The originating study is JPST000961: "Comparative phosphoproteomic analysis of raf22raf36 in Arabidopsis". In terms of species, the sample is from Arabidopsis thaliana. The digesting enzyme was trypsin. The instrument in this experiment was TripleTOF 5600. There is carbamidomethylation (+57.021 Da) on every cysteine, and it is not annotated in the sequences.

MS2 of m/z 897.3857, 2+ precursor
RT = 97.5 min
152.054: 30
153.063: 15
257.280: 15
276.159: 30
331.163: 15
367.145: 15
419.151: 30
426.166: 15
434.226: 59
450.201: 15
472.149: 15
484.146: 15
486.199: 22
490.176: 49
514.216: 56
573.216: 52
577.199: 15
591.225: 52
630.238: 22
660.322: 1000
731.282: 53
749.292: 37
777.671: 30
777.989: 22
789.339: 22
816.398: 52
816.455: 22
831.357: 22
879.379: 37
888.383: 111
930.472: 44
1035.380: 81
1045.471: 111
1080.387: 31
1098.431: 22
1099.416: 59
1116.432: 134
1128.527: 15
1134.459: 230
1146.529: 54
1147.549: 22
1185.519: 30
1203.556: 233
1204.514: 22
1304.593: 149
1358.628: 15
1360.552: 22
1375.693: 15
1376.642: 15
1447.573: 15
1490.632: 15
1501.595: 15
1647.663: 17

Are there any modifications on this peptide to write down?
The answer is no.

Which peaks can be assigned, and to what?
y2+ 276.159, int. ATGT 331.163, y4+ 434.226, b5+ 490.176, int. PESAE 514.216, b6-H2O+ 573.216, b6+ 591.225, b7-H2O+ 630.238, y6+ 660.322, b8-H2O+ 731.282, b8+ 749.292, y16++ 789.339, y8+ 816.398, y17-NH3++ 831.357, prec-H2O++ 888.383, b11+ 1035.380, y10+ 1045.471, b12-H2O+ 1116.432, y11-H2O+ 1128.527, b12+ 1134.459, y11+ 1146.529, y12-H2O+ 1185.519, y12+ 1203.556, y13+ 1304.593, y14-NH3+ 1358.628, b14+ 1360.552, b15+ 1447.573, y15+ 1490.632, b16-NH3+ 1501.595, b17+ 1647.663

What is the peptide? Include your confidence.
1. DTSDATGTDNGVPESAEK: 99%

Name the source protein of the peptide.
Heat shock 70 kDa protein 14 (HSP70-14, Q9S7C0), residues 545 to 562 (shared; other genes: 4).